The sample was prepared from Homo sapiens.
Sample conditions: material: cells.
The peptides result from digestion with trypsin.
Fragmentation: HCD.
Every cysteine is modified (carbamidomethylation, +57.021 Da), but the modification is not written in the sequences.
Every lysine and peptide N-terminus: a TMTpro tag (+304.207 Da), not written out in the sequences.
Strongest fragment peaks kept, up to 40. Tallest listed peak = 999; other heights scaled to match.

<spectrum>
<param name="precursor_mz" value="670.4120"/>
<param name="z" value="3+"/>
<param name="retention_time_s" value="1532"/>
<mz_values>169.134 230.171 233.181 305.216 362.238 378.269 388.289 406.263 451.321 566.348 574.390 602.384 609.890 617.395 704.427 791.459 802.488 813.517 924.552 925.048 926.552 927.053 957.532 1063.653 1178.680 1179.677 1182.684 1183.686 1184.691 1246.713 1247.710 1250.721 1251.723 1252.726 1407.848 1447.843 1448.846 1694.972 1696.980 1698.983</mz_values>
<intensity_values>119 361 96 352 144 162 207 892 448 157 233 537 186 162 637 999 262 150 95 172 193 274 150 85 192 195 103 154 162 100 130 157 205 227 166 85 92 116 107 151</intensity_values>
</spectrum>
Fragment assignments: 791.46 = y4; 406.26 = b1; 704.43 = y7^2; 602.38 = b3; 451.32 = y1; 305.22 = tag ion; 802.49 = y9^2; 574.39 = a3; 609.89 = b6^2; 1407.85 = y7; 617.40 = PSK internal; 378.27 = a1; 566.35 = y2; 813.52 = PVPSK internal; 957.53 = PSKPQD internal
Candidates, best first:
- TPVPSKPQDK | confident
Modifications: only the fixed ones | Formula: C72[13C]21H156N16[15N]6O25 | Monoisotopic mass: 2008.2139 Da | Intensity explained: 58% | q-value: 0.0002 | Source protein: Coiled-coil domain-containing protein 97 (CCDC97, Q96F63) | Residues: 31-40 | Taxon: Homo sapiens | Precursor neutral mass: 2008.214 Da | Order taken from the database: P2-V3, P4-K6, P7-Q8